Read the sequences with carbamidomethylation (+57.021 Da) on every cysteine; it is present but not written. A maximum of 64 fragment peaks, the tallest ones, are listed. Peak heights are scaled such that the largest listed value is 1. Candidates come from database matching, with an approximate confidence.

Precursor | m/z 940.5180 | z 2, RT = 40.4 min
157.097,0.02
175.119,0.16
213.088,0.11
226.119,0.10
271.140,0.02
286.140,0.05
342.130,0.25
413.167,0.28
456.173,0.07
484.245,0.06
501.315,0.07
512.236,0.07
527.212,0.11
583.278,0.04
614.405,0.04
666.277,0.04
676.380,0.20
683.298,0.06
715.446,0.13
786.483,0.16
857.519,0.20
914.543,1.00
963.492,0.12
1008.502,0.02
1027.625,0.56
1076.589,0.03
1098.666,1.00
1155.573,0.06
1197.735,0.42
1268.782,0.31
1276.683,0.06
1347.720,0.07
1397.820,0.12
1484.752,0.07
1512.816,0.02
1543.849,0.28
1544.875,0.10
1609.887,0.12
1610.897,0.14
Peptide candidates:
* GVNPDEAVALGAATLGGVLR (secure, 99%)
PTMs: none
Elemental formula: C81H138N24O27
Precursor error: +2.7 ppm
Bond coverage: 14 of 19
Fragment ions: 1098.67 [y12] | 914.54 [y10] | 1027.63 [y11] | 1197.74 [y13] | 1268.78 [y14] | 413.17 [internal-PDEA] | 342.13 [internal-PDE] | 857.52 [y9] | 786.48 [y8] | 175.12 [y1] | 1610.90 [y17 M+1] | 715.45 [y7] | 1397.82 [y15] | 1609.89 [y17] | 213.09 [internal-PD] | 512.24 [internal-PDEAV] | 501.32 [y5] | 456.17 [internal-NPDE] | 683.30 [b7] | 614.41 [y6] | 666.28 [b7-NH3] | 271.14 [b3] | 157.10 [b2]

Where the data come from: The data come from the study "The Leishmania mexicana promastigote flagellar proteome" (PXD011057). The sample was taken from Leishmania mexicana MHOM/GT/2001/U1103. Sample details: run type: fraction series; time: promastigote stage; material: deflagellated cell bodies; extract: detergent-soluble (1% octylglucoside supernatant); fraction: gel slice 3. The proteins underwent trypsin digestion. The mass spectrometer used for acquisition was Q Exactive.